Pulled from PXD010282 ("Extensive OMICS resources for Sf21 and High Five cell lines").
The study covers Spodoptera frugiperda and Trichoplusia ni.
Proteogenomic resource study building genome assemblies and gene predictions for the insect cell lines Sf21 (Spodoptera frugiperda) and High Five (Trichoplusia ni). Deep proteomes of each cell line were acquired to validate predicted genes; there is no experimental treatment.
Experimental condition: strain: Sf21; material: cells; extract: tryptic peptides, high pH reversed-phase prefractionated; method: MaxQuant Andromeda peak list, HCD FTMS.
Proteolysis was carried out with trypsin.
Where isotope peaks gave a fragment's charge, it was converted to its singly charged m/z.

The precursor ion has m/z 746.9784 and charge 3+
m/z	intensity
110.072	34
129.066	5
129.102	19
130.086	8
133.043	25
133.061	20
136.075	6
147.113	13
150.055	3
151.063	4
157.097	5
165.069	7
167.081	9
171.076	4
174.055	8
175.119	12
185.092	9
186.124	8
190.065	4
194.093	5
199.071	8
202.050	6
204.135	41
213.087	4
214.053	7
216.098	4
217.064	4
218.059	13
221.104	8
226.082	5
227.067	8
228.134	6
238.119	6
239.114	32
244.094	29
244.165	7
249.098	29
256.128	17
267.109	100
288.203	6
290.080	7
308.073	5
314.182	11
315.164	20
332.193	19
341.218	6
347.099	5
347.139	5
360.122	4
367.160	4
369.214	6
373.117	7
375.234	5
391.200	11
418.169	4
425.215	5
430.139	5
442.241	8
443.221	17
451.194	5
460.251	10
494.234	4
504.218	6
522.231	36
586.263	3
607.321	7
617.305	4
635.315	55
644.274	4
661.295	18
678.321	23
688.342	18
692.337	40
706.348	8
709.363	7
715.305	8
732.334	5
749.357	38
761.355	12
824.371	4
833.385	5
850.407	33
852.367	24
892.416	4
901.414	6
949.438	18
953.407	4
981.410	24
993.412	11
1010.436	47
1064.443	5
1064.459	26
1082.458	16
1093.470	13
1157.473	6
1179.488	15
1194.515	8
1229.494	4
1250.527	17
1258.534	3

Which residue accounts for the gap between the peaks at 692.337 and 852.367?
The peaks are 160.030 apart, matching cysteine (C) with carbamidomethylation with residue mass 160.031.

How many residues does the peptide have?
It contains 19 residues.

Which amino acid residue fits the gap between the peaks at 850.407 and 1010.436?
Peak-to-peak difference 160.029; matches cysteine (C) with carbamidomethylation, residue mass 160.031.

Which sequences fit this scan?
HEPSALGC(+57.02)ETM(+15.99)C(+57.02)TAW(+31.99)QQGK 0.90

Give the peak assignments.
110.072 immonium H; 129.102 y(1)-H2O+; 130.086 y(1)-NH3+; 133.043 immonium C(cam); 147.113 y(1)+; 157.097 internal PS-CO; 167.081 internal PS-H2O; 185.092 internal PS; 186.124 y(2)-H2O+; 190.065 internal GC(+57.02)-CO; 204.135 y(2)+; 218.059 internal GC(+57.02); 238.119 internal PSA-H2O; 239.114 a(2)+; 249.098 b(2)-H2O+; 256.128 internal PSA; 267.109 b(2)+; 290.080 internal C(+57.02)E; 308.073 internal M(+15.99)C(+57.02); 314.182 y(3)-H2O+; 315.164 y(3)-NH3+; 332.193 y(3)+; 369.214 internal PSAL; 418.169 internal AW(+31.99)Q; 442.241 y(4)-H2O+; 443.221 y(4)-NH3+; 451.194 b(4)+; 460.251 y(4)+; 494.234 a(5)+; 504.218 b(5)-H2O+; 522.231 b(5)+; 586.263 internal PSALGC(+57.02); 607.321 a(6)+; 617.305 b(6)-H2O+; 635.315 b(6)+; 661.295 y(5)-NH3+; 678.321 y(5)+; 692.337 b(7)+; 732.334 y(6)-NH3+; 749.357 y(6)+; 824.371 a(8)+; 833.385 y(7)-NH3+; 850.407 y(7)+; 852.367 b(8)+; 981.410 b(9)+; 993.412 y(8)-NH3+; 1010.436 y(8)+; 1064.443 b(10)-H2O+; 1082.458 b(10)+; 1093.470 y(9)-CH4SO+; 1157.473 y(9)+; 1194.515 y(10)-CH4SO+; 1229.494 b(11)+

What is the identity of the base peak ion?
The identity of the m/z 267.109 peak is b(2)+: the first 2 residues (HE), charge 1+.